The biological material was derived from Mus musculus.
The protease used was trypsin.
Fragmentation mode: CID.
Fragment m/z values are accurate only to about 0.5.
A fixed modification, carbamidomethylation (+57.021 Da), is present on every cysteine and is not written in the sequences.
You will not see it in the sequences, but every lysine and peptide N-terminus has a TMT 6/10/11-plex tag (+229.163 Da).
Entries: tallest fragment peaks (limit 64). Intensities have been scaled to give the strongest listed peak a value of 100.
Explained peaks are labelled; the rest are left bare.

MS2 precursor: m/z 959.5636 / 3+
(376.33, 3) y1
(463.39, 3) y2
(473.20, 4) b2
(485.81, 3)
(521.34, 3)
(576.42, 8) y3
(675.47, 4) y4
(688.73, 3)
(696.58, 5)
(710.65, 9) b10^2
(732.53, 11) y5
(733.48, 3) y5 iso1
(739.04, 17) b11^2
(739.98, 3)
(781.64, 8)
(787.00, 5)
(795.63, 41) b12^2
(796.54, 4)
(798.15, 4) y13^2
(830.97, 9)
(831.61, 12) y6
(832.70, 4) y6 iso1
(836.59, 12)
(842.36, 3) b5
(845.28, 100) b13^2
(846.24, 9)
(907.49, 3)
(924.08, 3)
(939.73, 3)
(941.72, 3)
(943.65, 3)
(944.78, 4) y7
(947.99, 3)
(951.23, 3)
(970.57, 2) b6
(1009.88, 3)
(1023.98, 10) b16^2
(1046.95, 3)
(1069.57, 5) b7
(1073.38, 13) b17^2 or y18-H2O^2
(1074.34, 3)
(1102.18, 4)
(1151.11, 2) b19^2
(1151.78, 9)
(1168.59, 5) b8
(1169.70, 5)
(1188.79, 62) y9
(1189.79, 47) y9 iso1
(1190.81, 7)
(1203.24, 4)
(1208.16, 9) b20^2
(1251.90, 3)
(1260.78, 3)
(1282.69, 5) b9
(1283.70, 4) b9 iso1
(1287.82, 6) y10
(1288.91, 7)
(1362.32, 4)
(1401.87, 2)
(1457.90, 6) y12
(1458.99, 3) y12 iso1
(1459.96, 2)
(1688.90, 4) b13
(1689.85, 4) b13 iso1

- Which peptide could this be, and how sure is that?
  QDQIQQVVNHGLVPFLVGVLSK (prob. 99%)

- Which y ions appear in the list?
  y1, y2, y3, y4, y5, y6, y7, y9, y10, y12 and y13.

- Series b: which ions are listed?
  b2, b5, b6, b7, b8, b9, b10, b11, b12, b13, b16, b19 and b20.